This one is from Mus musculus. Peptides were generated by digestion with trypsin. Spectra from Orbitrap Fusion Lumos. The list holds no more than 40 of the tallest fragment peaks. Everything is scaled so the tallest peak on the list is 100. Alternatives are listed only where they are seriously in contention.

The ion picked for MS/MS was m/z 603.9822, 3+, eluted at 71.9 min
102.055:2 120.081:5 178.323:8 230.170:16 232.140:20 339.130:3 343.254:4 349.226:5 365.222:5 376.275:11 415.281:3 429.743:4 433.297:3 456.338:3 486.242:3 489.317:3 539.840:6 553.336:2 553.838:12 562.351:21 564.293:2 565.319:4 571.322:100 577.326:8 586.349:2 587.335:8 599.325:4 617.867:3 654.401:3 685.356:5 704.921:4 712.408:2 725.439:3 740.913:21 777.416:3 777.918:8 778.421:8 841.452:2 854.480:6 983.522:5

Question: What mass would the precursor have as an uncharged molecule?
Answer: 1808.925 Da; that is (m/z − 1.00728) times 3.

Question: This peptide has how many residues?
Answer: 13 residues in total.

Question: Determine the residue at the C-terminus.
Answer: R, that is, arginine.

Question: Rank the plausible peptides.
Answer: [+229.1629]-LIES[+79.9663]AEELIRDGR - 99%

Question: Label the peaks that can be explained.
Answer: imm E at 102.055, intact tag at 230.170, y2 at 232.140, b1 at 343.254, y6^2 at 365.222, y7^2 at 429.743, b2 at 456.338, y4-17 at 486.242, y10-98^2 at 564.293, precursor-98^3 at 571.322, y5-17 at 599.325, b4-98 at 654.401, y12-98^2 at 685.356, y6-17 at 712.408, b5-98 at 725.439, b11-98^2 at 740.913, y7-17 at 841.452, b6-98 at 854.480, b7-98 at 983.522

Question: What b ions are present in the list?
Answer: b1 and b2.